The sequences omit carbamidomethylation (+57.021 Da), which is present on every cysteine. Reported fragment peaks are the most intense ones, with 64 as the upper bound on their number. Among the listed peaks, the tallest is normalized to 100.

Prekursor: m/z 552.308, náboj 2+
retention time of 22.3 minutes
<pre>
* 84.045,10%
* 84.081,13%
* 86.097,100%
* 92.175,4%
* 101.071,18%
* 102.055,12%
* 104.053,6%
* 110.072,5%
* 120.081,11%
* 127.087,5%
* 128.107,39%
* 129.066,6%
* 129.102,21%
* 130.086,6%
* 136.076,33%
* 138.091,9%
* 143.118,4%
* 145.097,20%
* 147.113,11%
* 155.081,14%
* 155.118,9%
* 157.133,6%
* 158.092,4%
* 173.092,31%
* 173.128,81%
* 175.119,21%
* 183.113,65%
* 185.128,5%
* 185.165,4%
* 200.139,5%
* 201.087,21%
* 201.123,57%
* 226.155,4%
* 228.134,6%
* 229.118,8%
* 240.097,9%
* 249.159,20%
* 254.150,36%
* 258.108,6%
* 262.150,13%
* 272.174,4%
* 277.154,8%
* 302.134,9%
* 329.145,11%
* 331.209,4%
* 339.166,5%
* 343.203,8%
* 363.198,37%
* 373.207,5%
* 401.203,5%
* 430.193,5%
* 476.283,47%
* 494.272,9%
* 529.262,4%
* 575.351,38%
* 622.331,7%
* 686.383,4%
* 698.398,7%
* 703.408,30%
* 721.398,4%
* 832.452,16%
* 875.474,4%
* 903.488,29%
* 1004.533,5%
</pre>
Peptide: VTAEQVLTSR (99%)
Modified residues: none
Calculated mass: 1102.5982 Da
Bonds covered: 9 of 9
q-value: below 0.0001
Protein match: Histidinol-phosphate aminotransferase (hisC, B6EJ89)
Residues: 68-77
Measured neutral mass: 1102.601 Da
Residues whose order the peaks leave open: none
Fragment annotation: 84.045 -> E-H2O immonium | 86.097 -> L/I immonium | 101.071 -> Q immonium | 102.055 -> E immonium | 145.097 -> int TA-CO | 155.081 -> int TA-H2O | 158.092 -> y1-NH3 | 173.092 -> int TA | 173.128 -> a2 | 175.119 -> y1 | 183.113 -> b2-H2O | 200.139 -> int QV-CO | 201.087 -> int AE | 201.123 -> b2 | 228.134 -> int QV | 240.097 -> int EQ-H2O | 254.150 -> b3-H2O | 258.108 -> int EQ | 262.150 -> y2 | 302.134 -> int TAE | 329.145 -> int AEQ | 343.203 -> y6-H2O++ | 363.198 -> y3 | 373.207 -> a4 | 401.203 -> b4 | 430.193 -> int TAEQ | 476.283 -> y4 | 529.262 -> b5 | 575.351 -> y5 | 686.383 -> y6-NH3 | 703.408 -> y6 | 832.452 -> y7 | 903.488 -> y8 | 1004.533 -> y9
Looks chimeric with: LDGPVQYGVR (2+), giving 229.118 -> b2 | 331.209 -> y3 | 494.272 -> y4 | 622.331 -> y5 | 721.398 -> y6 | 875.474 -> y8

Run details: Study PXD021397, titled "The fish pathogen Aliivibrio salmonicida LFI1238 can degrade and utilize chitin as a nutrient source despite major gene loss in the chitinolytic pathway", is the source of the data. Species: Aliivibrio salmonicida LFI1238. Enzyme used for proteolysis: trypsin. MS/MS on Q Exactive, fragmentation by HCD.